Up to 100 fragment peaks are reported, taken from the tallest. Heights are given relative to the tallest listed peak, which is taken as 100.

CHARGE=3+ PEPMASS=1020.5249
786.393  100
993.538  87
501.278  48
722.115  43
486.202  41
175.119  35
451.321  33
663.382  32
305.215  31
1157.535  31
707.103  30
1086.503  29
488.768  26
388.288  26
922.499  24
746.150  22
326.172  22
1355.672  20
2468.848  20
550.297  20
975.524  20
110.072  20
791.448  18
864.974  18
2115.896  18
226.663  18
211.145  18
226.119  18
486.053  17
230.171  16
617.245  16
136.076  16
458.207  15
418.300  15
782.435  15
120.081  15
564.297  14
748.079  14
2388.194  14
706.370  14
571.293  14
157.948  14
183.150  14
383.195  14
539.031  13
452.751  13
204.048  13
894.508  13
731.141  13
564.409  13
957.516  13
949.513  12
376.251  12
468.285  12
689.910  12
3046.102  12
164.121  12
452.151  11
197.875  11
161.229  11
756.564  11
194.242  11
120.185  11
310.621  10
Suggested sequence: (tmtpro)-NMITGTAPLDGCILVVAANDGPMPQTR (90%)
Mods: a TMTpro tag on the N-terminus; Bond coverage: 10 of 26; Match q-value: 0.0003; From protein: Elongation factor Tu, mitochondrial (TUFM, P49411); Protein positions: 139-165; Taxon: Homo sapiens; Neutral mass: 3058.553 Da; Residues whose order the peaks leave open: N1-M2, T4-T6, P8-L14, A18-D20, G21-M23, P24-T26
Assignments: 175.119 = y1+, 305.215 = tag ion, 326.172 = int PLD, 383.195 = int PLDG, 458.207 = int MPQT, 486.202 = int PLDGC, 501.278 = y4+, 550.297 = b2+, 663.382 = b3+, 786.393 = y7+, 894.508 = a6+, 922.499 = b6+, 975.524 = b7-H2O+, 993.538 = b7+, 1086.503 = y10+, 1157.535 = y11+, 1355.672 = y13+

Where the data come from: Sample from Homo sapiens. Sample details: strain: LNCaP; material: nuclear lysate. enzyme=trypsin. Mass spectrometer Orbitrap Exploris 480, fragmentation HCD.